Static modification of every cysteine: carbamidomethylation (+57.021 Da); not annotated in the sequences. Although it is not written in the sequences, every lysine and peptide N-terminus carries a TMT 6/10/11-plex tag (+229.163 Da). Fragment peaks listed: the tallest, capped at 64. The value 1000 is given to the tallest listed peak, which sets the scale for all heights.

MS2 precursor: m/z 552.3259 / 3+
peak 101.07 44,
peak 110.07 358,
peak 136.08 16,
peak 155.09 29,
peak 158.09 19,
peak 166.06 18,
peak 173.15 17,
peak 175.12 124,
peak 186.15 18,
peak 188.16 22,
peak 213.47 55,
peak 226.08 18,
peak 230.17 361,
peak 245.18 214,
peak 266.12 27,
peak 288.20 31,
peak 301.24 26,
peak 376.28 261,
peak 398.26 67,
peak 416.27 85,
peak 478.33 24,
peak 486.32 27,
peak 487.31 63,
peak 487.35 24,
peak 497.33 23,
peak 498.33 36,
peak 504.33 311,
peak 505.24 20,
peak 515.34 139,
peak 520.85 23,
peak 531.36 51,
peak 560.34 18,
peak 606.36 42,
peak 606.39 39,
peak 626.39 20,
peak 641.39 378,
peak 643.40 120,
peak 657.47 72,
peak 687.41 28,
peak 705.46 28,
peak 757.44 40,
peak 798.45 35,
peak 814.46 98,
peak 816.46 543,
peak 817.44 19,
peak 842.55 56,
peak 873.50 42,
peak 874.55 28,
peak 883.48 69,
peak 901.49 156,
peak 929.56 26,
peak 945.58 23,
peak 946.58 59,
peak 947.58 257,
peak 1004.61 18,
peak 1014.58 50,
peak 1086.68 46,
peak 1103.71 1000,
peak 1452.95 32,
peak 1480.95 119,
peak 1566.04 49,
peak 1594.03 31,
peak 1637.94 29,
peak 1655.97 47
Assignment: VSVQNGSIHQK
Certainty: 0.99
Modified residues: only the fixed ones; Chemical formula: C66[13C]8H125N19[15N]2O21; Intensity explained: 44%; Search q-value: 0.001; From protein: YTH domain-containing family protein 3 (YTHDF3, Q7Z739); Organism: Homo sapiens; Measured neutral mass: 1653.956 Da; Residues the ladder does not order: V1-S2
Annotation:
m/z 376.28: y1
m/z 504.33: y2
m/z 641.39: y3
m/z 416.27: b2
m/z 515.34: b3
m/z 643.40: b4
m/z 757.44: b5
m/z 814.46: b6
m/z 901.49: b7
m/z 1014.58: b8
m/z 486.32: y2-H2O
m/z 487.31: y2-NH3
m/z 398.26: b2-H2O
m/z 497.33: b3-H2O
m/z 883.48: b7-H2O
m/z 301.24: a1
m/z 487.35: a3
m/z 873.50: a7
m/z 101.07: imm Q
m/z 110.07: imm H
m/z 230.17: intact tag

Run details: The sample originates from Homo sapiens. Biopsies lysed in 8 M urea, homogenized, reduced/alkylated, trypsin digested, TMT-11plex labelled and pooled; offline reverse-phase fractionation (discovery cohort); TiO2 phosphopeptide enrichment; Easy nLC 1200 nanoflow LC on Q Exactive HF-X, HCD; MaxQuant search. Conditions of this sample: material: esophageal biopsy; multiplexed: Barrett's esophagus, paired adjacent normal and non-Barrett's control biopsies. Enzyme used for proteolysis: trypsin. Data were collected on Q Exactive HF-X. Charge deconvolution was applied to those fragments whose charge was readable.